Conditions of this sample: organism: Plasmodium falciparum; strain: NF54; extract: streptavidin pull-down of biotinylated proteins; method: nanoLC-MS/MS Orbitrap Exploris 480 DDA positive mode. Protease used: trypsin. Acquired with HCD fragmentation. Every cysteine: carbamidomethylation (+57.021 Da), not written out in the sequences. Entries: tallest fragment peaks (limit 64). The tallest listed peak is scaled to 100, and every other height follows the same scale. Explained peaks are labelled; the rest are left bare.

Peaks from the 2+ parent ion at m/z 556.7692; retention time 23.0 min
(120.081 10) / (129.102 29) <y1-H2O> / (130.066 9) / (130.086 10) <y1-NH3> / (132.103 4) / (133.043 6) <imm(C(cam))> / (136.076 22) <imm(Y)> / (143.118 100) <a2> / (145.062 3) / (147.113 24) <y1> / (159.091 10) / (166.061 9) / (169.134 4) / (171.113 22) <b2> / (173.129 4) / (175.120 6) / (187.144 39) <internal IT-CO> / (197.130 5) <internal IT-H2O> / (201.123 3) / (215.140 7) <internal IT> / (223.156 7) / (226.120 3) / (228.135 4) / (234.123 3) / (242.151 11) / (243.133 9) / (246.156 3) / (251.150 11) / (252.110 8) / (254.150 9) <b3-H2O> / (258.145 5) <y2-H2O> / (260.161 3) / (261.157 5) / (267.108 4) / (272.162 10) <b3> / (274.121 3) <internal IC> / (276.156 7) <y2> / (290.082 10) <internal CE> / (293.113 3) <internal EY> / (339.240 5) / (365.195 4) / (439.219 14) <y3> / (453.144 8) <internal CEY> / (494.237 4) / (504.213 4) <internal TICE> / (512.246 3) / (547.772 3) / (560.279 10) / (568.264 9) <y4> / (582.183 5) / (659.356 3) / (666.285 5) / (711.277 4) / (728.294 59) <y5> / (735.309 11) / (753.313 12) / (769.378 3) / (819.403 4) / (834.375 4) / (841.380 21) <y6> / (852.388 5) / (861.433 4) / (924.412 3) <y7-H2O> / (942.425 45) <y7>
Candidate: GITICEYEK
Probability correct: 0.99
Alternative assignments: none found
Formula: C48H77N11O17S
Share of listed intensity explained: 68%
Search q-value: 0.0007
Measured neutral mass: 1111.524 Da